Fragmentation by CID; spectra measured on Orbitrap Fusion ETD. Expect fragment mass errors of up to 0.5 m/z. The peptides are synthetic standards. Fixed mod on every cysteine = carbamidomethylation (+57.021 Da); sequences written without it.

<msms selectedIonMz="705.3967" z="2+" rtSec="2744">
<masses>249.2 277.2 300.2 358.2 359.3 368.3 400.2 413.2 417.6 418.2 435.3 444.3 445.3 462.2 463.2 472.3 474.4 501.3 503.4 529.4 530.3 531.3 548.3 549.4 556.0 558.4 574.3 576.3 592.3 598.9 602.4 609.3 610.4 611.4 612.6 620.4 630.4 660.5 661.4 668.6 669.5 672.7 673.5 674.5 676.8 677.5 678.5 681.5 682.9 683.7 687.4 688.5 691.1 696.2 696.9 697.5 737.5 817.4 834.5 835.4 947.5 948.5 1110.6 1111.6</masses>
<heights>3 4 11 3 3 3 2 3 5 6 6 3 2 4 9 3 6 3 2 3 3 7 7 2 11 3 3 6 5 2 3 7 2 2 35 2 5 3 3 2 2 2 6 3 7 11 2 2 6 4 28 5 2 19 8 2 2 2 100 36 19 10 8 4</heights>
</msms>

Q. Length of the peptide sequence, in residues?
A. The peptide has 12 residues.

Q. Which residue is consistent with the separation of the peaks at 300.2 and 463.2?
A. It works out to 163.0, which fits tyrosine (Y) (residue mass 163.1).

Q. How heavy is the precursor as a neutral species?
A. Taking the proton mass 1.00728 off the m/z and then multiplying by 2 gives 1408.779 Da.

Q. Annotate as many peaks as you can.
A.
ion	m/z
y4	462.2
y5	609.3
y6	737.5
y7	834.5
y8	947.5
y9	1110.6
y9 2+	556.0
y10 2+	612.6
b3	300.2
b4	463.2
b5	576.3
b8	948.5
y3-NH3	358.2
y4-H2O	444.3
y5-NH3	592.3
y7-NH3	817.4
b5-H2O	558.4
a4	435.3
a5	548.3
precursor-H2O 2+	696.2
y5 iso1	610.4
y7 iso1	835.4
y9 iso1	1111.6

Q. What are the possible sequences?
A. GELYLPKFSISR
P(correct): 99%

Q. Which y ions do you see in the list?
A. y4, y5, y6, y7, y8, y9 and y10.

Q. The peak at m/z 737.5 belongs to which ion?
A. The signal at m/z 737.5 is annotated y6: the last 6 residues (KFSISR), charge 1+.

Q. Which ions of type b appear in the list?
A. b3, b4, b5 and b8.